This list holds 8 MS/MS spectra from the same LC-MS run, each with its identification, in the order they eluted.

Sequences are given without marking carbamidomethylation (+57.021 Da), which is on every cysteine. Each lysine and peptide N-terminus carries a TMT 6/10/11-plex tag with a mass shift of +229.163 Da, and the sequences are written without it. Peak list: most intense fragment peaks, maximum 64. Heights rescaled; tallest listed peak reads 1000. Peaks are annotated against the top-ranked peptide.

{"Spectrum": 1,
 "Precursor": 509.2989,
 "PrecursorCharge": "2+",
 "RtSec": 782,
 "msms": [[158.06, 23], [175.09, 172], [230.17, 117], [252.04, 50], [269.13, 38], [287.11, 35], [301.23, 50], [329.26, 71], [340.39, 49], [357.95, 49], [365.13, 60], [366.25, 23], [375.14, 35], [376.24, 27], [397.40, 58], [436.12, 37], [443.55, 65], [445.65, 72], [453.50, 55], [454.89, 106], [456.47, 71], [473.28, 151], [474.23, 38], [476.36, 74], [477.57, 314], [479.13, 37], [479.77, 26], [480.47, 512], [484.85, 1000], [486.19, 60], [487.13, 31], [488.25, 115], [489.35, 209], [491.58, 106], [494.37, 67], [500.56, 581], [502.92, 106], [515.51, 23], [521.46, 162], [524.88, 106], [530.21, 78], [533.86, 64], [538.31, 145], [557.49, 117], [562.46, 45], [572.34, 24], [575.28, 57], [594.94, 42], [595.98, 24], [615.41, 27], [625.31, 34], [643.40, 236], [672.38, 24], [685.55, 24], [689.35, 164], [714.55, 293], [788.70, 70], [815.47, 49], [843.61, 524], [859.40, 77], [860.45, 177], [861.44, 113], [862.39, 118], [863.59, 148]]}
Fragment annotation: [(158.06, "y1-NH3"), (175.09, "y1"), (287.11, "y2-NH3"), (301.23, "a1"), (329.26, "b1"), (375.14, "y3"), (488.25, "y4"), (500.56, "precursor-H2O 2+"), (530.21, "b3"), (575.28, "y5"), (615.41, "a4"), (625.31, "b4-H2O"), (643.40, "b4"), (672.38, "y6-NH3"), (689.35, "y6"), (714.55, "b5"), (815.47, "a6"), (843.61, "b6")]
Proposed sequence: VNSLAER (very high)
Mass error: +1.5 ppm; Intensity explained: 34%; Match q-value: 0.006; Species: Mus musculus; Observed mass: 1016.583 Da

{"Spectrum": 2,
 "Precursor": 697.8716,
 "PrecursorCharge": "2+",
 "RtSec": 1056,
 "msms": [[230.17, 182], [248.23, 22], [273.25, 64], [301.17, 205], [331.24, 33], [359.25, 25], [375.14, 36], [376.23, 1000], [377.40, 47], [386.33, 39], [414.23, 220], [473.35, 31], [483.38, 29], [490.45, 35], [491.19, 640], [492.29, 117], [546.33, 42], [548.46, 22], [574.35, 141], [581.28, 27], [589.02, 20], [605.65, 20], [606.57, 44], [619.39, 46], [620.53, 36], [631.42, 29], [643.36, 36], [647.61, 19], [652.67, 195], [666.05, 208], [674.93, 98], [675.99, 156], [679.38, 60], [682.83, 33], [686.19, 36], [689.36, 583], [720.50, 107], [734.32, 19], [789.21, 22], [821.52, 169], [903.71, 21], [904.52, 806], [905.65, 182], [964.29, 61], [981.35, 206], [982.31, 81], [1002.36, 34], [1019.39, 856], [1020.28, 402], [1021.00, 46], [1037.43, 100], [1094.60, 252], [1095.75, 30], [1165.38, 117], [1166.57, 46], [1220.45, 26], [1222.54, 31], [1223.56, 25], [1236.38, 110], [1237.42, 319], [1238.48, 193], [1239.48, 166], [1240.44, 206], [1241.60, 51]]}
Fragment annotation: [(273.25, "a1"), (301.17, "b1"), (359.25, "y1-NH3"), (376.23, "y1"), (377.40, "y1 13C"), (386.33, "a2"), (414.23, "b2"), (473.35, "y2-H2O"), (491.19, "y2"), (492.29, "y2 13C"), (546.33, "a3"), (574.35, "b3"), (720.50, "y4"), (789.21, "b5"), (821.52, "y5"), (904.52, "b6"), (905.65, "b6 13C"), (981.35, "y6"), (982.31, "y6 13C"), (1002.36, "b7-NH3"), (1019.39, "b7"), (1020.28, "b7 13C"), (1094.60, "y7"), (1095.75, "y7 13C")]
Proposed sequence: ALCTNDDK (very high)
Mass error: +0.7 ppm; Intensity explained: 62%; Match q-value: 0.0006; Observed mass: 1393.729 Da

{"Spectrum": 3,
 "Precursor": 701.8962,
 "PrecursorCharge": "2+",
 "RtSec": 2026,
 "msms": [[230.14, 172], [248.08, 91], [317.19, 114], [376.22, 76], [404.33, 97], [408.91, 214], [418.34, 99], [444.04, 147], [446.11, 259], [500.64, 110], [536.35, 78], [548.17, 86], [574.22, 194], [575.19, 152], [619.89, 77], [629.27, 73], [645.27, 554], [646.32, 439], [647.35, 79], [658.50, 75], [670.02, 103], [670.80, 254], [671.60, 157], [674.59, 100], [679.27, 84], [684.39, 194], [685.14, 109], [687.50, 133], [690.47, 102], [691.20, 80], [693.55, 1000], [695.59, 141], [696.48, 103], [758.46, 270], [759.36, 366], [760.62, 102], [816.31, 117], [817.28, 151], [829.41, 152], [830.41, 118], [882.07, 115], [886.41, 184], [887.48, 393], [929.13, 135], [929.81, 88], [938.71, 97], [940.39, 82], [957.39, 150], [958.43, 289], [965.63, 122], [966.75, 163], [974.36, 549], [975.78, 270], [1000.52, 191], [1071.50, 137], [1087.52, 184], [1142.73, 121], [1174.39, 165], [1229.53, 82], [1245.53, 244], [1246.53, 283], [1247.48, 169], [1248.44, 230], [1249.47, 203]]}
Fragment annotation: [(317.19, "b1"), (446.11, "b2"), (574.22, "b3"), (645.27, "y7 or b4"), (758.46, "y8 or b5"), (829.41, "y9"), (886.41, "b7"), (957.39, "y10")]
Proposed sequence: SEQAIGAIAASR (very high)
Mass error: -0.0 ppm; Intensity explained: 16%; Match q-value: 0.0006; Species: Mus musculus; Observed mass: 1401.778 Da

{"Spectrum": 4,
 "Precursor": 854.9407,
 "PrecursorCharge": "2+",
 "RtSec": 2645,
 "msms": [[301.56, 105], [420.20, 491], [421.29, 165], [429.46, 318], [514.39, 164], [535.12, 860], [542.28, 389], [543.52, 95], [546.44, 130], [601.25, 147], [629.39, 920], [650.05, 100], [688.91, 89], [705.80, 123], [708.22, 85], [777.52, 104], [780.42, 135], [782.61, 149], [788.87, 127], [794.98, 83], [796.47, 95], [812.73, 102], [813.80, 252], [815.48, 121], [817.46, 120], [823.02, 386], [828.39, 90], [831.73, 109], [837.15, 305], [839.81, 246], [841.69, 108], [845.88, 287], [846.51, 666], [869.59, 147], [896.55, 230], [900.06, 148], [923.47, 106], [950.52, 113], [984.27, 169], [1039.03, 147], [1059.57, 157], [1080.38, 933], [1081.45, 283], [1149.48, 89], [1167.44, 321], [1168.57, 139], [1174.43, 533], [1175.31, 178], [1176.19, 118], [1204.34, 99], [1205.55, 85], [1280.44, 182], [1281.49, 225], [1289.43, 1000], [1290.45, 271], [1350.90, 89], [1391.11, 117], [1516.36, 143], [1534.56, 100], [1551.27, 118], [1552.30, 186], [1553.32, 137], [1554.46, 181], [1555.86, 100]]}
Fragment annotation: [(420.20, "y4"), (421.29, "y4 13C"), (429.46, "b2"), (514.39, "a3"), (535.12, "y5"), (542.28, "b3"), (601.25, "a4"), (629.39, "b4"), (650.05, "y6"), (708.22, "b5-H2O"), (845.88, "precursor-H2O 2+"), (896.55, "b7"), (1059.57, "b8"), (1080.38, "y10"), (1081.45, "y10 13C"), (1149.48, "y11-H2O"), (1167.44, "y11"), (1168.57, "y11 13C"), (1174.43, "b9"), (1175.31, "b9 13C"), (1280.44, "y12"), (1289.43, "b10"), (1290.45, "b10 13C"), (1534.56, "b13")]
Proposed sequence: AQLSPGLYDDSSAR (very high)
Mass error: +2.2 ppm; Intensity explained: 57%; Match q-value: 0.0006; Species: Mus musculus; Observed mass: 1707.867 Da

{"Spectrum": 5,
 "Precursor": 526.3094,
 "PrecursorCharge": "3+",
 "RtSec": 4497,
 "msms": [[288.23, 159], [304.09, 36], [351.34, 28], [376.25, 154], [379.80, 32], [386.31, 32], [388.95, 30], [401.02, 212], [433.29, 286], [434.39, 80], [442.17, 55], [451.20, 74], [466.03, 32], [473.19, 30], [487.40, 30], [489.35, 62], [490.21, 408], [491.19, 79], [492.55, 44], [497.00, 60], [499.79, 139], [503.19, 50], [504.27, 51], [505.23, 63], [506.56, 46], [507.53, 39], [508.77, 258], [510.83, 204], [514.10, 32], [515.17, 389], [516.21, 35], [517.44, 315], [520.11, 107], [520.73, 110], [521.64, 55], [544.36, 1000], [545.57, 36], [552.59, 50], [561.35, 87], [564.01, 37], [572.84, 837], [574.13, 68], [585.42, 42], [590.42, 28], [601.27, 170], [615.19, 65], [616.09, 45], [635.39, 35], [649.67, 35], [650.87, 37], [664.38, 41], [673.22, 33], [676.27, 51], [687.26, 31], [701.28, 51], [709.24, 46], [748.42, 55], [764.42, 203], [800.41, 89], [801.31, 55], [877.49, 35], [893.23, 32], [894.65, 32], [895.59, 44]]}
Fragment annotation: [(376.25, "y1"), (401.02, "b5 2+"), (433.29, "y2"), (434.39, "y2 13C"), (490.21, "y3"), (491.19, "y3 13C"), (499.79, "b7-H2O 2+"), (504.27, "y8 2+"), (508.77, "b7 2+"), (544.36, "b8 2+"), (561.35, "y4"), (572.84, "b9 2+"), (601.27, "b10 2+"), (676.27, "y5"), (800.41, "b5"), (801.31, "b5 13C")]
Proposed sequence: LQVMVTDAGGK (very high)
Mass error: +0.2 ppm; Intensity explained: 55%; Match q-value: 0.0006; Species: Mus musculus; Observed mass: 1575.906 Da

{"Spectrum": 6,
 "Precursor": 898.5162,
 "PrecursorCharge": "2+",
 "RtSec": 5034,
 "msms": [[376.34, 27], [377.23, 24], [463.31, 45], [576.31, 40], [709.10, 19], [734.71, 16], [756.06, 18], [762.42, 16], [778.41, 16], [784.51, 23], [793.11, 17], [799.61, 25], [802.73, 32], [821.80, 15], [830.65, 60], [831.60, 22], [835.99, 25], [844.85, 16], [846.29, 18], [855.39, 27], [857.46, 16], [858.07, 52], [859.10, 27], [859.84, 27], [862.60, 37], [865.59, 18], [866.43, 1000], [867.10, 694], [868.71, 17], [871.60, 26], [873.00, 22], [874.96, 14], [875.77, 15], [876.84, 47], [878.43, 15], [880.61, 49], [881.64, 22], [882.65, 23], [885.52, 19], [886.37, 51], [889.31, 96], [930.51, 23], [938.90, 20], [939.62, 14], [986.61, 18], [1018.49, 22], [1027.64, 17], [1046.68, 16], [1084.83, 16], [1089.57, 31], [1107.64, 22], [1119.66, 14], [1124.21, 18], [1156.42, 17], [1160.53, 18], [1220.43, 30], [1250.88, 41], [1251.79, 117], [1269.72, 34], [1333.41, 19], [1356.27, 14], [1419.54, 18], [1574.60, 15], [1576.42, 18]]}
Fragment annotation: [(376.34, "y1"), (463.31, "y2"), (576.31, "y3"), (784.51, "y5-H2O"), (802.73, "y5"), (889.31, "precursor-H2O 2+"), (1018.49, "y7"), (1107.64, "b9")]
Proposed sequence: M(+15.99)TASAASELILSK (high)
Mass error: +0.6 ppm; Intensity explained: 9%; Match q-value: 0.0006; Observed mass: 1795.018 Da

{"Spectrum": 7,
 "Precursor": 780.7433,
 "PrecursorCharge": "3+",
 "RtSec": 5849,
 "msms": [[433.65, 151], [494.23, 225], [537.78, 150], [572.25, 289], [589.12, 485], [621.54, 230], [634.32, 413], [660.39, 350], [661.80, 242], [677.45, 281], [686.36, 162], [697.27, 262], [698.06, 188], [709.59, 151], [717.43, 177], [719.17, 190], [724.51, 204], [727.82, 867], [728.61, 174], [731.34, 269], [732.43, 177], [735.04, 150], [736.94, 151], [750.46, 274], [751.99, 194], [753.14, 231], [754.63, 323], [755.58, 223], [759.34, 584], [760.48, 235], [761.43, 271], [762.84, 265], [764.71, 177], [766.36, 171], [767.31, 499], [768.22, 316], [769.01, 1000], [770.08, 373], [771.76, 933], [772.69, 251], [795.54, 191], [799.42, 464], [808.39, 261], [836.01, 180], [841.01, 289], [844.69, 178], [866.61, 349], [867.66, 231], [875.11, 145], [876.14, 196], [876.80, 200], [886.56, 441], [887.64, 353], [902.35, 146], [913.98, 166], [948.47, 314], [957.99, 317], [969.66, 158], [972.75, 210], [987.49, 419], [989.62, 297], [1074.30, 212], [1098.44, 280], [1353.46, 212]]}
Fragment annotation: [(494.23, "y9 2+"), (537.78, "y10 2+"), (572.25, "y5-NH3"), (589.12, "y5"), (634.32, "b11 2+"), (660.39, "y6"), (677.45, "b12 2+"), (727.82, "y14 2+"), (759.34, "y7"), (760.48, "y7 13C"), (771.76, "y15 2+"), (799.42, "b6"), (841.01, "b15 2+"), (876.80, "b16 2+ or y18-H2O 2+"), (886.56, "b7"), (969.66, "b18 2+"), (987.49, "y9"), (1074.30, "y10"), (1098.44, "b9")]
Proposed sequence: LQVSAASPDPASPMVAGEDRL (high)
Mass error: +3.7 ppm; Intensity explained: 39%; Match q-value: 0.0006; Species: Mus musculus; Observed mass: 2339.208 Da

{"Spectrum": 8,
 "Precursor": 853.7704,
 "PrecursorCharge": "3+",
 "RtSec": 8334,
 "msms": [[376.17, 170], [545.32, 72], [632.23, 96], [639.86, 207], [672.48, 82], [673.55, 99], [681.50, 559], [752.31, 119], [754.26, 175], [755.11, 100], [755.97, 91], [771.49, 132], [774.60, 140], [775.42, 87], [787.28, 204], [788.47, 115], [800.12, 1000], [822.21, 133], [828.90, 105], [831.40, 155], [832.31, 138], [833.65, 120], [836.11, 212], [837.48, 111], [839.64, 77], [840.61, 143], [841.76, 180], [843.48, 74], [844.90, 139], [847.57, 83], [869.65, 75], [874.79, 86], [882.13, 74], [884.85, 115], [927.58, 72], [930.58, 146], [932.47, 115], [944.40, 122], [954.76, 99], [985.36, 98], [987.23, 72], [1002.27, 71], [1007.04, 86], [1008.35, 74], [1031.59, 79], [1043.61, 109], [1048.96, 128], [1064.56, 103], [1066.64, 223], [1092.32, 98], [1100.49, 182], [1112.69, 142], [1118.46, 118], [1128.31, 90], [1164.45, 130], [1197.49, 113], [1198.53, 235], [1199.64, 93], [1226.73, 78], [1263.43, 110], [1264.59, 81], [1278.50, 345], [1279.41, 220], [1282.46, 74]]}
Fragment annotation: [(545.32, "y5"), (639.86, "y12 2+"), (831.40, "b5"), (839.64, "b13 2+"), (930.58, "b6"), (1008.35, "b16 2+"), (1031.59, "b7"), (1043.61, "y19 2+ or b17 2+"), (1066.64, "y10"), (1118.46, "b8"), (1278.50, "y12"), (1279.41, "y12 13C")]
Proposed sequence: IMEDLVTSYPDLAEAHALEGR (very high)
Mass error: +0.2 ppm; Intensity explained: 20%; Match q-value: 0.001; Observed mass: 2558.289 Da

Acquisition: Species in the dataset: Homo sapiens and Mus musculus. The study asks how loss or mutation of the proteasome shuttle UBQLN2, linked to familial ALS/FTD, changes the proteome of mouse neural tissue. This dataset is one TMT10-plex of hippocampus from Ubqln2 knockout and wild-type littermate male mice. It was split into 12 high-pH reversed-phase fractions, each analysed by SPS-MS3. Sample conditions: material: hippocampus; tmt channels: Ubqln2 knockout and wild type littermates mixed; method: TMT10-plex SPS-MS3, Orbitrap Fusion; fraction: 2. The digest was prepared with trypsin. MS/MS fragmentation: CID. Low-resolution MS/MS; allow 0.5 m/z on fragment masses.